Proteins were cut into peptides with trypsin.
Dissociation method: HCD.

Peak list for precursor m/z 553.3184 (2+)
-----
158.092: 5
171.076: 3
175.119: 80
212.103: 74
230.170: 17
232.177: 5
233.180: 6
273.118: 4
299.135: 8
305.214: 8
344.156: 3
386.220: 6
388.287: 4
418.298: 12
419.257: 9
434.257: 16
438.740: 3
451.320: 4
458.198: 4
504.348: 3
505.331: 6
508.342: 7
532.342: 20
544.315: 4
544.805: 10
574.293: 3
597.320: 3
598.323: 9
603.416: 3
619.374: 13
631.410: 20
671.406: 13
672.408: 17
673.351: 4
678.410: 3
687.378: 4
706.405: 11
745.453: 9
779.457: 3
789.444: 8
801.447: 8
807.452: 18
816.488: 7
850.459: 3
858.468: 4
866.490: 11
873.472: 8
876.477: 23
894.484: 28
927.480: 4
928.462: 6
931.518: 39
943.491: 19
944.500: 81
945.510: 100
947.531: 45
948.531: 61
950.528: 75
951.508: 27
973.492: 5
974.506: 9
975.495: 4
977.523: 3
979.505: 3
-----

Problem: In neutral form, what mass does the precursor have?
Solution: The calculation (m/z − 1.00728) × 2 returns 1104.622 Da.

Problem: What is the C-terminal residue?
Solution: The residue is arginine (R).

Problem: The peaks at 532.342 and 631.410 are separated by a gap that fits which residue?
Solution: The gap amounts to 99.068; the matching residue is valine (V) at residue mass 99.068.

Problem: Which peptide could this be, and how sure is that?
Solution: (+304.21)-NLVNADR
Probability correct: 98%

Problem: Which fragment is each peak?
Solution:
- 158.09: y1-NH3
- 175.12: y1
- 273.12: y2-NH3
- 305.21: whole tag
- 344.16: y3-NH3
- 419.26: b1
- 458.20: y4-NH3
- 504.35: a2
- 532.34: b2
- 544.32: precursor-H2O++
- 544.81: precursor-NH3++
- 574.29: y5
- 603.42: a3
- 631.41: b3
- 687.38: y6
- 745.45: b4
- 816.49: b5
- 931.52: b6

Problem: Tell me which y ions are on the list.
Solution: y1, y5 and y6.

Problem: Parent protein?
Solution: cAMP and cAMP-inhibited cGMP 3',5'-cyclic phosphodiesterase 10A (Pde10a, Q8CA95), residues 284 to 290; number of other genes with the same peptide: 1.

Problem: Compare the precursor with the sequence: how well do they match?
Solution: Error +0.9 ppm vs. calculated m/z 553.3179.

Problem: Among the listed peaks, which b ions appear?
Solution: b1, b2, b3, b4, b5 and b6.